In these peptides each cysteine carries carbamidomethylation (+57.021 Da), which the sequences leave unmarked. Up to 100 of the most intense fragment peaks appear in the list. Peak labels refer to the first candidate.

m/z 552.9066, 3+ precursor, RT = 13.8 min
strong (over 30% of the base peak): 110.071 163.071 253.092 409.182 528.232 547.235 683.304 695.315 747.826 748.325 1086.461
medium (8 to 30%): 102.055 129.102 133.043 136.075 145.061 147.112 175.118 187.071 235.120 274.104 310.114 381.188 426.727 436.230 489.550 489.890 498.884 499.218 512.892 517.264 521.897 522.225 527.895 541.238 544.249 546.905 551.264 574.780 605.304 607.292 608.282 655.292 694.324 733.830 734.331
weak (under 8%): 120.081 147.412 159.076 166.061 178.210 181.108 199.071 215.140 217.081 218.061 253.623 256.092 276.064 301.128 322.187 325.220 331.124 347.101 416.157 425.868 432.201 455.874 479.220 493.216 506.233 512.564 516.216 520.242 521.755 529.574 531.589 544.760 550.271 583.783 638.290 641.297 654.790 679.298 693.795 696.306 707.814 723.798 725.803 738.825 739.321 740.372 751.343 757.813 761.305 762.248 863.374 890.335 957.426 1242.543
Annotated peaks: y2 +SG = 163.071; b2 +HD = 253.092; b3 +G = 310.114; b4 +V = 409.182; b5 +P = 506.233; b5^2 = 253.623; b6 +V = 605.304; b9^2 +KHY = 517.264; b10^2 +D = 574.780; b11^2 +C = 654.790; b12^2 +G = 683.304; b13^2 +E = 747.826; y2-H2O = 145.061; y3-H2O = 274.104; y4-H2O = 331.124; b8-H2O^2 = 426.727; b13-H2O^2 = 738.825; a4 = 381.188; p-H2O^3 = 546.905; p-NH3^3 = 547.235; internal GE-CO = 159.076; internal GE = 187.071; internal ES-H2O = 199.071; internal ES = 217.081; internal CG = 218.061; internal DC = 276.064; internal HY = 301.128; internal PVK = 325.220; internal CGE = 347.101; internal HYD = 416.157; internal KHYD = 544.249; internal PVKHYD = 740.372; imm. E = 102.055; imm. H = 110.071; imm. C(cam) = 133.043; imm. Y = 136.075; b13-H2O^2 iso1 = 739.321; b13^2 iso1 = 748.325
Proposed peptide: HDGVPVKHYDCGESG
Confidence: very high, 99%
Formula: C69H101N21O25S; Calculated mass: 1655.6998 Da; Mass error: -1.1 ppm; Matched intensity: 54%; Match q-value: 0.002; Precursor neutral mass: 1655.698 Da; Termini: one end was not made by the enzyme; Residues the ladder does not order: H1-D2, K7-Y9, S14-G15

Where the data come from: Recorded for this sample: run type: standard; material: synthetic tryptic peptide pool. Acquisition: HCD on Orbitrap Fusion ETD. These are synthetic peptides, not a digest.